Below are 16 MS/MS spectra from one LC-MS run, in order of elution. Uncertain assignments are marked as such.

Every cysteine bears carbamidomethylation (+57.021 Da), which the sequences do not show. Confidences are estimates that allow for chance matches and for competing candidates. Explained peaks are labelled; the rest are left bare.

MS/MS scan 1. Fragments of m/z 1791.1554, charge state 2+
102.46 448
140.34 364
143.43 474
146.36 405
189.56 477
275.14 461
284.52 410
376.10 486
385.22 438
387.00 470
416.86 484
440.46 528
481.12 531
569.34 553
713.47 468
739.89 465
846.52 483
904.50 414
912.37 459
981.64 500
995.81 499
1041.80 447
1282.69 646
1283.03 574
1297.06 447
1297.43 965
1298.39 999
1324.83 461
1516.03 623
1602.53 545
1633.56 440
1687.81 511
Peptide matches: not identified

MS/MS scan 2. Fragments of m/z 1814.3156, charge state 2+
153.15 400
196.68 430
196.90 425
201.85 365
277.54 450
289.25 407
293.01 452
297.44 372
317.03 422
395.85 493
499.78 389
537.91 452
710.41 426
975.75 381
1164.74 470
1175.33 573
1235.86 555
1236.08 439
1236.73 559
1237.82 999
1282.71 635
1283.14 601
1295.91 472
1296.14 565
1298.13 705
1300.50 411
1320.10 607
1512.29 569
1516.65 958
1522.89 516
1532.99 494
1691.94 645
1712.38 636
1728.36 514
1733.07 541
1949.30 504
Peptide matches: none found

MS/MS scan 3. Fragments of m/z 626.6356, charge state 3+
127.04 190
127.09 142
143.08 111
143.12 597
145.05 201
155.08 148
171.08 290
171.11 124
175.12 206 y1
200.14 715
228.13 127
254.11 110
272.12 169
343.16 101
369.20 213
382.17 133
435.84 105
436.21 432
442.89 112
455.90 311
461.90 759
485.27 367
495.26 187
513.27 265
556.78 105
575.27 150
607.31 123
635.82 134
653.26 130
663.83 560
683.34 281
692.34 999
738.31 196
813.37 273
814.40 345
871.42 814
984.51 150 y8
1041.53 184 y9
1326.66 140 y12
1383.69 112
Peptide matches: {"AEHTLMGPGGSTHRRDR": "weak"}

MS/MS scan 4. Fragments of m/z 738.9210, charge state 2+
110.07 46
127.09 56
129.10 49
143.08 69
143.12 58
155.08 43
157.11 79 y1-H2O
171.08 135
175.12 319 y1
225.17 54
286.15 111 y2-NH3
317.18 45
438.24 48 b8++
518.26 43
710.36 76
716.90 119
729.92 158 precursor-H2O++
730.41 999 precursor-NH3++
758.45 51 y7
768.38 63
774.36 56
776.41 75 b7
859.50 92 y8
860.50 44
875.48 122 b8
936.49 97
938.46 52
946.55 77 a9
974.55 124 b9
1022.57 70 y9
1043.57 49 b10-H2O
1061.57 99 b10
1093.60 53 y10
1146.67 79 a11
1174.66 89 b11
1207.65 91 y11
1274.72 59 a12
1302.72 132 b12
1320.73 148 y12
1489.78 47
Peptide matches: {"RLNAYTGVVSLQR": "very strong"}
Formula: C64H109N21O19
Monoisotopic mass: 1475.8209 Da
Bond coverage: 12 of 12
Order taken from the database: none

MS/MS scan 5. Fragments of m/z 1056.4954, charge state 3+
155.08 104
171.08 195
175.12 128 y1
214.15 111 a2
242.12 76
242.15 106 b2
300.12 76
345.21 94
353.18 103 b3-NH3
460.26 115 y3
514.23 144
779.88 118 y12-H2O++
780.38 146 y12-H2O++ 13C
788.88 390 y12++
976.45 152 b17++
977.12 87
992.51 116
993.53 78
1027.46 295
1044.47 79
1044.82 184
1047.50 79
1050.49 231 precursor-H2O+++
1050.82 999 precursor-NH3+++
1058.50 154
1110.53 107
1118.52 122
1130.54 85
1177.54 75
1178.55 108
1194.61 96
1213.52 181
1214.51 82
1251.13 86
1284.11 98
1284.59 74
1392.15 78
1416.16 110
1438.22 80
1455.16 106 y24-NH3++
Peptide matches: {"QLQESCSVCLTGLDGFRQQQQEDRER": "weak"}

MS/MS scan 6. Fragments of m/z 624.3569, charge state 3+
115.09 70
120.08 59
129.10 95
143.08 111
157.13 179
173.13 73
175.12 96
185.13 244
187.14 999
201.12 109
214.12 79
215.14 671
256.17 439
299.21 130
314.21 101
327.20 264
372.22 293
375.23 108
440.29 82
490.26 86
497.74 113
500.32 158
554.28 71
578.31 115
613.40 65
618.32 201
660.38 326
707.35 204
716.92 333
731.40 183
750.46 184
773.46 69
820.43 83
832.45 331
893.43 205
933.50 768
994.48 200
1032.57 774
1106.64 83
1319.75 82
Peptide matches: no reliable match
Several fragments fit a peptide of similar m/z: LAAAILGGVDQIHIKPGAK, 3+, precursor 624.70. Ions: 185.13 (b2); 256.17 (b3); 327.20 (b4); 372.22 (y4); 440.29 (b5); 500.32 (y5); 613.40 (y6); 750.46 (y7); 1106.64 (y10); 1319.75 (y13)

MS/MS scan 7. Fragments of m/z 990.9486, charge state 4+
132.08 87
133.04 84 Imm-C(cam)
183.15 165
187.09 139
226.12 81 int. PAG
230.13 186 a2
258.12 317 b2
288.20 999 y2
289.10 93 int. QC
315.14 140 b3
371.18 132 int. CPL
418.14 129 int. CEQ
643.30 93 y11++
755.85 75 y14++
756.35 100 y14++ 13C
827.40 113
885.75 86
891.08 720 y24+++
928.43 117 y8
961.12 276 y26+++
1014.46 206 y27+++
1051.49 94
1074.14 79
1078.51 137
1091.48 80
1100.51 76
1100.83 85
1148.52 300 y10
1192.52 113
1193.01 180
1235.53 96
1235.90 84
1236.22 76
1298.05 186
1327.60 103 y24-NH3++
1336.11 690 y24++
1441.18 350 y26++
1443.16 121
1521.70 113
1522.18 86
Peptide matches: {"AWGSTCEQCPLPGTEAFREICPAGHGYTYSSSDIR": "strong"}
Formula: C169H250N48O57S3
Monoisotopic mass: 3959.7302 Da
Bond coverage: 10 of 34
Order taken from the database: A1-W2, S4-Q8, P10-L11, P12-C21, P22-G24, G26-Y27, T28-D33, I34-R35

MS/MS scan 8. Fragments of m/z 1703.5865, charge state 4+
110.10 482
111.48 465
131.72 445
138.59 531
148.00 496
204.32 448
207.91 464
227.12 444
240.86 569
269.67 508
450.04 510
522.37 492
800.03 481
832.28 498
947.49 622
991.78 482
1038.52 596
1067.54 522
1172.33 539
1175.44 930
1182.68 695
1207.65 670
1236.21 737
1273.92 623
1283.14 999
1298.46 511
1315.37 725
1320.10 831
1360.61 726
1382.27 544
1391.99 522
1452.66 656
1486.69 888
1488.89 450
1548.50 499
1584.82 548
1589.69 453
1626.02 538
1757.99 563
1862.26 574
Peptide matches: no confident match

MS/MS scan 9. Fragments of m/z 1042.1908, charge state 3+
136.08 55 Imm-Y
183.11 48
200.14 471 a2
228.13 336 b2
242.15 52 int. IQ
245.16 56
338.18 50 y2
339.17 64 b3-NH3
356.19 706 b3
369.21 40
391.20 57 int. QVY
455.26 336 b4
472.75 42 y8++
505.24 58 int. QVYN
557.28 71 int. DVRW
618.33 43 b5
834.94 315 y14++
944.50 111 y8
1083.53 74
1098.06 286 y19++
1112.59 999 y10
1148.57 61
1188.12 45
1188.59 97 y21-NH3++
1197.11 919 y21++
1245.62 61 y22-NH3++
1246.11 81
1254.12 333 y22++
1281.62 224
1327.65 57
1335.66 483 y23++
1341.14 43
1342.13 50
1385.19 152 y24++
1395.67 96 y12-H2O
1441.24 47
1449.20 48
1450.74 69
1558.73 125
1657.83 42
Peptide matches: {"NIQVYNPTPNSLDVRWDPAPGPVQQYR": "strong"}
Formula: C140H210N40O42
Monoisotopic mass: 3123.5526 Da
Bond coverage: 10 of 26
Order taken from the database: N1-I2, P7-T8, P9-D13, V14-D17, P18-A19, P20-Q25, Y26-R27

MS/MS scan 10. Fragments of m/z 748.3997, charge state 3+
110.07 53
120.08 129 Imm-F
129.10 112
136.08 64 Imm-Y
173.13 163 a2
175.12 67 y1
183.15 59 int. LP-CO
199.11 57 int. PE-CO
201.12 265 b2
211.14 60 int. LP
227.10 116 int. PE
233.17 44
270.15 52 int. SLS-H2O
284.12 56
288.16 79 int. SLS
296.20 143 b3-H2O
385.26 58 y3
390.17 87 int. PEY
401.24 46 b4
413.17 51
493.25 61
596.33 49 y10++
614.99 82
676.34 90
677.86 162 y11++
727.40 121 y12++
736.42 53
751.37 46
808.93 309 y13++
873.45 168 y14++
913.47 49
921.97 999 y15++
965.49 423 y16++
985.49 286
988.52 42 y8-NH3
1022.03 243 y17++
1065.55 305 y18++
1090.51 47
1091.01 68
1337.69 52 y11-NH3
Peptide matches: {"ISLSPEYVYSVSTFRELPR": "very strong"}
Formula: C103H159N25O31
Monoisotopic mass: 2242.1634 Da
Bond coverage: 11 of 18
Order taken from the database: S10-E16, L17-P18

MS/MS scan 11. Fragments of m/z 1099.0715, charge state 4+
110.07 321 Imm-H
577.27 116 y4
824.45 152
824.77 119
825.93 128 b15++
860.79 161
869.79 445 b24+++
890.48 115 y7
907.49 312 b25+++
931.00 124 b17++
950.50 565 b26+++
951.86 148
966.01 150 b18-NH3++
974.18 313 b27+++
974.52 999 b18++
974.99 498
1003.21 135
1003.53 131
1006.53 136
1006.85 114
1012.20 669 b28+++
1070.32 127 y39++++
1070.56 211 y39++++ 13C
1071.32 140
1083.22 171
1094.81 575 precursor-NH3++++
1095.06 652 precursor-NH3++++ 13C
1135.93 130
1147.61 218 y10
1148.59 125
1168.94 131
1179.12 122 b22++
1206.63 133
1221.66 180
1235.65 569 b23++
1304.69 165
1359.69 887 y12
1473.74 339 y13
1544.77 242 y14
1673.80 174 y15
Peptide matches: {"DGQERDAPIVNRVVTPLSPPTNLHLEANPDTGVLTVSWER": "strong"}
Formula: C191H306N56O63
Monoisotopic mass: 4392.2462 Da
Bond coverage: 14 of 39
Order taken from the database: G2-T15, P16-L17, P19-N22, P29-D30, T31-V33, L34-V36, S37-R40

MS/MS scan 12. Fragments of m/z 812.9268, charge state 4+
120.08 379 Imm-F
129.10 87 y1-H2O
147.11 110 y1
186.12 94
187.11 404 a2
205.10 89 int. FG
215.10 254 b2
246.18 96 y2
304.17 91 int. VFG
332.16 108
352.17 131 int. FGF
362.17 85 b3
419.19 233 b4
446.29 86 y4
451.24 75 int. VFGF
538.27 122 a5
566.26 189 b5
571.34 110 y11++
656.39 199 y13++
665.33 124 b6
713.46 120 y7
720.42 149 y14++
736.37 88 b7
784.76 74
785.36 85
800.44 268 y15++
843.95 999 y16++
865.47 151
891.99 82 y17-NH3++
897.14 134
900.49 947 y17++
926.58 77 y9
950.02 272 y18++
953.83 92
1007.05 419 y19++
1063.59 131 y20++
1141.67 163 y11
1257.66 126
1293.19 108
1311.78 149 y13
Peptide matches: {"DVFGFVAGSDQLNVISCQGLSQGRPGISLVK": "very strong"}
Formula: C142H230N40O45S
Monoisotopic mass: 3247.6659 Da
Bond coverage: 20 of 30
Order taken from the database: D1-V2, G8-Q11, G19-L20, S21-Q22, G23-R24, P25-I27, S28-L29

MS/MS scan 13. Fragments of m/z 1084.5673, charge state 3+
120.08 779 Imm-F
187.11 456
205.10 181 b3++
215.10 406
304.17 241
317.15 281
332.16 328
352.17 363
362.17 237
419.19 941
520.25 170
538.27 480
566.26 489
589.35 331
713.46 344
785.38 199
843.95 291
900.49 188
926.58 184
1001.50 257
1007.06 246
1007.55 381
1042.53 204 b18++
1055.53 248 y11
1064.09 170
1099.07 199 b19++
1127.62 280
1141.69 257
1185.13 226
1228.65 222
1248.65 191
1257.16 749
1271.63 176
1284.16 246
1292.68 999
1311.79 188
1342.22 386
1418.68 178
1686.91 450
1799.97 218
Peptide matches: {"DRHRDFPDVLSGAYIIEVIPDTPAEAGGLK": "weak"}
Probable second peptide in the scan: DVFGFVAGSDQLNVISCQGLSQGRPGISLVK, 3+, precursor 1083.56. Ions: 215.10 (b2); 362.17 (b3); 419.19 (b4); 566.26 (b5); 713.46 (y7); 926.58 (y9); 1686.91 (y16); 1799.97 (y17)

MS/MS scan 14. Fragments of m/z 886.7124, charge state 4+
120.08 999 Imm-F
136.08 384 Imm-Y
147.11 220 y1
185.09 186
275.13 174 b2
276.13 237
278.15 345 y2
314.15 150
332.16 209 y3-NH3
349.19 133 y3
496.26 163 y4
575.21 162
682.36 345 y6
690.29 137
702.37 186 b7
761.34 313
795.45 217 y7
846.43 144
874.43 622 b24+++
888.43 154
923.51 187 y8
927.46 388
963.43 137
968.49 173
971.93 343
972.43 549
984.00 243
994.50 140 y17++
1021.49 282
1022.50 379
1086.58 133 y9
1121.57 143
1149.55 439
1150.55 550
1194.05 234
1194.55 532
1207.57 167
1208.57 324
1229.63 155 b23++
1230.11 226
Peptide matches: {"HHALSVGPQTTTLNVRDLTADTEYQISVFAMK": "strong"}
Formula: C155H247N43O50S
Monoisotopic mass: 3542.7828 Da
Bond coverage: 11 of 31
Order taken from the database: A3-G7, P8-V15, R16-E23, S27-V28

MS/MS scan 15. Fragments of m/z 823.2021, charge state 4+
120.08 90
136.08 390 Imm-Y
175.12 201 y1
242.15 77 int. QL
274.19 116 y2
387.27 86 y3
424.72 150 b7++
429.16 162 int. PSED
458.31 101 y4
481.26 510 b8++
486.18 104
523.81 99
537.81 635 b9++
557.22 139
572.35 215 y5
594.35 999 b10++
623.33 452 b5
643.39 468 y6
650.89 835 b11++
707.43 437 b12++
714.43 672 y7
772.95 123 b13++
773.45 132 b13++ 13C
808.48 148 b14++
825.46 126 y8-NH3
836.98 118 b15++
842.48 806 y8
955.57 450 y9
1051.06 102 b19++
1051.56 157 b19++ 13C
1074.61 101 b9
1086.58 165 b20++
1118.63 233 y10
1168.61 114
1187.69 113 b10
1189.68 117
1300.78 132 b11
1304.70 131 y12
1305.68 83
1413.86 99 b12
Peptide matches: {"TREHVPQLLLLLMAGPSEDAYLQAANALVR": "very strong"}
Formula: C146H241N41O43S
Monoisotopic mass: 3288.7653 Da
Bond coverage: 22 of 29
Order taken from the database: T1-V5, P6-Q7, P16-E18

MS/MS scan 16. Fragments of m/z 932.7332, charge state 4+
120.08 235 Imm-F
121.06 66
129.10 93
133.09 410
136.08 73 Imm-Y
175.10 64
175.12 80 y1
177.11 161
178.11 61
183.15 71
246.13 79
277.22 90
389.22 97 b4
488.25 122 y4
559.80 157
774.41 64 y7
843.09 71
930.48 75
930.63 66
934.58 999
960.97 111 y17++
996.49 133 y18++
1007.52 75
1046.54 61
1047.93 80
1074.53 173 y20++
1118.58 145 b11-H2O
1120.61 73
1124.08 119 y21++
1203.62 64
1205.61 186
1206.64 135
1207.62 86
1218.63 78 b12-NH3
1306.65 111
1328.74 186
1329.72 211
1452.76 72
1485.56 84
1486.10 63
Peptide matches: {"AAFVIQQSGFSVFVVGVADVDYNELANIASKPSER": "weak"}

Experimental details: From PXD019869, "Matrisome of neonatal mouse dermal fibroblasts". Sampled organism(s): Mus musculus. Sample details: material: extracellular matrix deposited by neonatal dermal fibroblasts; genotype: Spag17 heterozygous; extract: decellularized matrix, urea solubilized, deglycosylated, Lys-C/trypsin digest. Protease: trypsin. Run on LTQ Orbitrap Velos.